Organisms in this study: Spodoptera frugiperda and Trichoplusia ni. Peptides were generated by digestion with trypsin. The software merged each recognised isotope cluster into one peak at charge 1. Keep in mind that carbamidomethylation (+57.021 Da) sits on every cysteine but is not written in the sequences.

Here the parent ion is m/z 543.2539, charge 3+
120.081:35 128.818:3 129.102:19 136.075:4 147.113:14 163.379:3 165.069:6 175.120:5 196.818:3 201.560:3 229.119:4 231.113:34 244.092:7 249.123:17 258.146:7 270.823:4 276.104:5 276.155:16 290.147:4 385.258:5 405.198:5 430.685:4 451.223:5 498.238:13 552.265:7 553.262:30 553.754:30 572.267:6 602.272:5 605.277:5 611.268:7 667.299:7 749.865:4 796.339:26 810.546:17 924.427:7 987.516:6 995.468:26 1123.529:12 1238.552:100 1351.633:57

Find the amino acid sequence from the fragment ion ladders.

The precursor sits at m/z 543.2539 with charge 3+, so the neutral mass is 1626.740 Da.

y ions: C-terminus first, starting mass water plus a proton (19.018):
y1 147.113: +128.095 = K
y2 276.155: +129.042 = E
y3 405.198: +129.043 = E
y4 552.265: +147.067 = F
y5 667.299: +115.034 = D
y6 796.339: +129.040 = E
y7 924.427: +128.088 = K
y8 995.468: +71.041 = A
y9 1123.529: +128.061 = Q
y10 1238.552: +115.023 = D
y11 1351.633: +113.081 = L/I
From the final y ion to the whole peptide (MH+): 276.11 = possibly E + F

Combined: (276.11 Da)LDQAKEDFEEK. These steps give only the mass of each gap. Each L may be isoleucine.

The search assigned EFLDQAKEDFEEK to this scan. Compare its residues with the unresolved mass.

Gap 276.11 -> EF (276.111)
The whole peptide comes to 1626.741 Da, against 1626.740 measured.

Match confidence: very high
Fragment assignments:
120.081 → immonium F
129.102 → y1-H2O
147.113 → y1
229.119 → LD internal
244.092 → DQ internal
249.123 → a2
258.146 → y2-H2O
276.155 → y2
405.198 → y3
498.238 → y8^2
552.265 → y4
553.262 → y9-H2O^2
553.754 → y9-NH3^2
611.268 → y10-NH3^2
667.299 → y5
749.865 → y12^2
796.339 → y6
924.427 → y7
995.468 → y8
1123.529 → y9
1238.552 → y10
1351.633 → y11